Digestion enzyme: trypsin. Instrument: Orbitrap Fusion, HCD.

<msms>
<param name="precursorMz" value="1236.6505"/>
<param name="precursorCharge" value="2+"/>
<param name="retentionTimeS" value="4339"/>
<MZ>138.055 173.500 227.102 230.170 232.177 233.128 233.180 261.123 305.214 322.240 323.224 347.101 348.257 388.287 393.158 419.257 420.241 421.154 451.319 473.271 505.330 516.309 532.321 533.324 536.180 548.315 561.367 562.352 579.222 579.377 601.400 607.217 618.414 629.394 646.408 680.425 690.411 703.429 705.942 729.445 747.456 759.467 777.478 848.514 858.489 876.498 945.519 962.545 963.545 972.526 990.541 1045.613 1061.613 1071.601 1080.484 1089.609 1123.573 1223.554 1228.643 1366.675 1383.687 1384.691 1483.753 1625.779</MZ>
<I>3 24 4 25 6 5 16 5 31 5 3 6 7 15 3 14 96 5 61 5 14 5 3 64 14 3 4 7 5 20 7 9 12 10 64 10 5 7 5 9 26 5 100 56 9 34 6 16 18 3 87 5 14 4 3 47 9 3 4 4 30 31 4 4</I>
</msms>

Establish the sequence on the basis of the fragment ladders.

The precursor is at m/z 1236.6505, its charge is 2+, and its neutral mass is 2471.286 Da.

Take water plus a proton (19.018) as the start and read the y series from the C-terminus:
y1 451.319: +432.301 = K(+304.21)
y2 579.377: +128.058 = Q
y3 680.425: +101.048 = T
y4 777.478: +97.053 = P
y5 848.514: +71.036 = A
y6 963.545: +115.031 = D
y7 1123.573: +160.028 = C(+57.02)
y9 1383.687: +260.114 = a mass that would fit L/I + M(+15.99), or P + Y
From the final y ion to the full peptide (MH+): 1088.61 = a gap of unknown composition

b ladder, read from the N-terminal end, beginning with a proton (1.007):
b1 420.241: +419.234 = D with the terminal +304.21
b2 533.324: +113.083 = L/I
b3 646.408: +113.084 = L/I
b4 747.456: +101.048 = T
b5 876.498: +129.042 = E
b6 990.541: +114.043 = N
b7 1089.609: +99.068 = V

What the steps support is [TMTpro]-DLLTENV[gap 260.114]C[Carbamidomethyl]DAPTQK[TMTpro]; they leave the rest open. L = Leu or Ile.

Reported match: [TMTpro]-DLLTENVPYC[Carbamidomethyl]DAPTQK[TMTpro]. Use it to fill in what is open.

PY weighs 260.116, for the gap of 260.114.
Calculated mass 2471.286 Da; observed 2471.286 Da.

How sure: 99%
Identified fragments: {"y1": 451.319, "y2": 579.377, "y3": 680.425, "y4": 777.478, "y5": 848.514, "y6": 963.545, "y7": 1123.573, "y9": 1383.687, "b1": 420.241, "b2": 533.324, "b3": 646.408, "b4": 747.456, "b5": 876.498, "b6": 990.541, "b7": 1089.609, "y2-H2O": 561.367, "y2-NH3": 562.352, "y4-H2O": 759.467, "b4-H2O": 729.445, "b5-H2O": 858.489, "b6-H2O": 972.526, "b7-H2O": 1071.601, "a2": 505.330, "a3": 618.414, "a6": 962.545, "a7": 1061.613, "PY-CO internal": 233.128, "PY internal": 261.123, "C[Carbamidomethyl]DA internal": 347.101, "PYC[Carbamidomethyl] internal": 421.154, "PYC[Carbamidomethyl]D internal": 536.180, "PYC[Carbamidomethyl]DA internal": 607.217, "intact tag": 305.214, "y9+i": 1384.691}